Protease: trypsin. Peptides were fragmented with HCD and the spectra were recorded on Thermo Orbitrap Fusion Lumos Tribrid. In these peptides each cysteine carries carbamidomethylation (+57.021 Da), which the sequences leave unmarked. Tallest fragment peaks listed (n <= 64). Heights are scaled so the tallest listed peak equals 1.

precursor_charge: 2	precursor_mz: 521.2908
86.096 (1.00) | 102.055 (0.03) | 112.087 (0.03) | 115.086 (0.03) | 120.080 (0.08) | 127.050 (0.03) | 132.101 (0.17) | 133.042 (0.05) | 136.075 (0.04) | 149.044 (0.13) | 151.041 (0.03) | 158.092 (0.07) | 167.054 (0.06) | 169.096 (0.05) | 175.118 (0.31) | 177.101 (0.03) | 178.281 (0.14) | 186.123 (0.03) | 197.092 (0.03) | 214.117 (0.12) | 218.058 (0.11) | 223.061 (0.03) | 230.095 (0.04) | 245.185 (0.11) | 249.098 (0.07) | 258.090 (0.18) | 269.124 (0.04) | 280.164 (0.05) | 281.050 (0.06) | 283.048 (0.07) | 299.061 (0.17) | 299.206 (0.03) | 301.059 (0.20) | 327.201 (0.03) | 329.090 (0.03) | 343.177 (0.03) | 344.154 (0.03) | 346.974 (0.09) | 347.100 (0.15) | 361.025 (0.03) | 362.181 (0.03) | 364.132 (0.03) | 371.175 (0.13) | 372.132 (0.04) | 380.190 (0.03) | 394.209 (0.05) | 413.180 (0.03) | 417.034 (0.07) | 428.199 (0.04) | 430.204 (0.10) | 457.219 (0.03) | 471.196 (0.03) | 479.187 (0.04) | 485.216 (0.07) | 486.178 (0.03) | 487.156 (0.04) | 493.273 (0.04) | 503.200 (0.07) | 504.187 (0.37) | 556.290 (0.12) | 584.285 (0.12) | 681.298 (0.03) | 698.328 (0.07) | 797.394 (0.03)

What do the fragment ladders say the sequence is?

With a charge of 2+, the precursor at m/z 521.2908 amounts to 1040.567 Da as a neutral molecule.

Start at 1.007 (a proton) and follow the b series from the N-terminus:
b2 214.117: +213.110 = a gap consistent with G + R, or N + V
b4 471.196: +257.079 = a gap consistent with C(+57.02) + P
b5 584.285: +113.089 = L/I
b 698.328: +114.043 = a mass that would fit N, or G + G
b 797.394: +99.066 = V
The gap from the last b ion to the whole peptide (MH+, less water) is 226.17, which corresponds to a mass that would fit L/I + L/I

These steps get as far as [213.110][257.079]L[114.043]V[226.17], leaving the gaps open. Each L may be isoleucine.

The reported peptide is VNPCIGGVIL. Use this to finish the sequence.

213.110 Da is VN, whose residues add up to 213.111.
257.079 Da is PC[+57.0215], whose residues add up to 257.083.
114.043 Da is GG, whose residues add up to 114.043.
226.17 Da is IL, whose residues add up to 226.168.
Total: 1040.569 Da calculated, 1040.567 Da from the precursor.

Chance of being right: 99%
Assignments:
y1: 132.101
y2: 245.185
b2: 214.117
b4: 471.196
b5: 584.285
b7: 698.328
b8: 797.394
b2-NH3: 197.092
b7-NH3: 681.298
a2: 186.123
a5: 556.290
IGGV internal: 327.201
PCI internal: 371.175
NPC internal: 372.132
NPCI internal: 485.216
L/I immonium: 86.096
C(cam) immonium: 133.042